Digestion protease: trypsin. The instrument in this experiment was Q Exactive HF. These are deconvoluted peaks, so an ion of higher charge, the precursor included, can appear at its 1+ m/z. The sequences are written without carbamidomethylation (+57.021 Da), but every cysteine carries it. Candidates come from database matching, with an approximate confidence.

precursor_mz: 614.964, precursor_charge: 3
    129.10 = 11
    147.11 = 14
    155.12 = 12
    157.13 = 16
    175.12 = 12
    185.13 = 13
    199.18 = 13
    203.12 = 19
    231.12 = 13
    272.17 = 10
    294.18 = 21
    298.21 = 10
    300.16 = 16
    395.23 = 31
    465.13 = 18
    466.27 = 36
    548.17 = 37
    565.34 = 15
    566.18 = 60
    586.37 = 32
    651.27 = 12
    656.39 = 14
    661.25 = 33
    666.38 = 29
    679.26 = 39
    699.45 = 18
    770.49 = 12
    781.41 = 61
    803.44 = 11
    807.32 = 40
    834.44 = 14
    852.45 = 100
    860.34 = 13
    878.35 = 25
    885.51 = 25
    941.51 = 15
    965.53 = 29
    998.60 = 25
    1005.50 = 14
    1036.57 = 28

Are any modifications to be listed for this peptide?
Yes, the peptide carries oxidation on M1.

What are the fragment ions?
147.11 (y1 +K), 294.18 (y2 +F), 395.23 (y3 +T), 466.27 (y4 +A), 565.34 (y5 +V), 666.38 (y6 +T), 781.41 (y7 +D), 852.45 (y8 +A), 965.53 (y9 +L), 1036.57 (y10 +A), 465.13 (b4), 566.18 (b5 +T), 679.26 (b6 +I), 807.32 (b7 +Q), 878.35 (b8 +A), 129.10 (y1-H2O), 834.44 (y8-H2O), 548.17 (b5-H2O), 661.25 (b6-H2O), 860.34 (b8-H2O), 651.27 (a6), 157.13 (int. AL-CO), 185.13 (int. AL), 300.16 (int. LAD)

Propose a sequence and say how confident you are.
M[Oxidation]SDDTIQALADTVATFK
Chance of being right: 99%

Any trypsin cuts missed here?
No missed sites.